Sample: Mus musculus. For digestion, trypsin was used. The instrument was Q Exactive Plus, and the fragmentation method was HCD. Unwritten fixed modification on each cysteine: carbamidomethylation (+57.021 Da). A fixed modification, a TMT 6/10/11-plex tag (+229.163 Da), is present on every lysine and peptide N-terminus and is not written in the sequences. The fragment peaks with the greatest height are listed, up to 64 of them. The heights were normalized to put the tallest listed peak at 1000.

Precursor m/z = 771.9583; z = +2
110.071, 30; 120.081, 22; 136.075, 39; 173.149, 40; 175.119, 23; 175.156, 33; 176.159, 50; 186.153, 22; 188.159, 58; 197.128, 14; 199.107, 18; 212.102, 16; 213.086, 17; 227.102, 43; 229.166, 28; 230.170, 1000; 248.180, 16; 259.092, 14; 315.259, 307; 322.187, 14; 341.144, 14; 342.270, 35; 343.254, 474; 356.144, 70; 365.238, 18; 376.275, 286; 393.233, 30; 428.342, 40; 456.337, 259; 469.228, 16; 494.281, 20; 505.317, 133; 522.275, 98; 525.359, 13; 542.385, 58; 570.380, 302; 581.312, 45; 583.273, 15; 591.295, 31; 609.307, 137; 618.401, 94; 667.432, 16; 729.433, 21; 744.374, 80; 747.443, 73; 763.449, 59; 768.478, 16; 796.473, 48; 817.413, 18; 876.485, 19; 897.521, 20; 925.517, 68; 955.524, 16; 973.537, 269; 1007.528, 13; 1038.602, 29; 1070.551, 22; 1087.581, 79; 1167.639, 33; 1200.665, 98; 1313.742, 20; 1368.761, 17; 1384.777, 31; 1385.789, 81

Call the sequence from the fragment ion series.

The precursor at m/z 771.9583 with charge 2+ has a neutral mass of 1541.902 Da.

Here is the y series, read from the C-terminus and starting from water plus a proton (19.018):
y1 376.275: +357.257 = K(+229.16)
y2 505.317: +129.042 = E
y3 618.401: +113.084 = L/I
y4 747.443: +129.042 = E
y5 876.485: +129.042 = E
y6 973.537: +97.052 = P
y7 1087.581: +114.044 = N
y8 1200.665: +113.084 = L/I
Gap from the last y ion to MH+: 342.24 = L/I with the terminal +229.16

Here is the b series, read from the N-terminus and starting from a proton (1.007):
b1 343.254: +342.247 = L/I with the terminal +229.16
b2 456.337: +113.083 = L/I
b3 570.380: +114.043 = N
b4 667.432: +97.052 = P
b5 796.473: +129.041 = E
b6 925.517: +129.044 = E
b7 1038.602: +113.085 = L/I
b8 1167.639: +129.037 = E
Step from the final b ion to the whole peptide (MH+ - H2O): 357.26 = K(+229.16)

Sequence matched: ILNPEEIEK (theoretical mass 1541.907 Da). The ladders do not distinguish L from I.

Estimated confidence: very high
Annotated peaks: int. PE-CO = 199.11, int. NP = 212.10, int. PE = 227.10, intact tag = 230.17, int. EE = 259.09, a_1 = 315.26, int. NPE = 341.14, b_1 = 343.25, int. PEE = 356.14, y_1 = 376.28, a_2 = 428.34, b_2 = 456.34, int. PEEI = 469.23, y_2 = 505.32, a_3 = 542.39, b_3 = 570.38, y_3 = 618.40, b_4 = 667.43, y_4-H2O = 729.43, y_4 = 747.44, precursor-NH3^2 = 763.45, a_5 = 768.48, b_5 = 796.47, y_5 = 876.49, a_6 = 897.52, b_6 = 925.52, y_6-H2O = 955.52, y_6 = 973.54, b_7 = 1038.60, y_7-NH3 = 1070.55, y_7 = 1087.58, b_8 = 1167.64, y_8 = 1200.67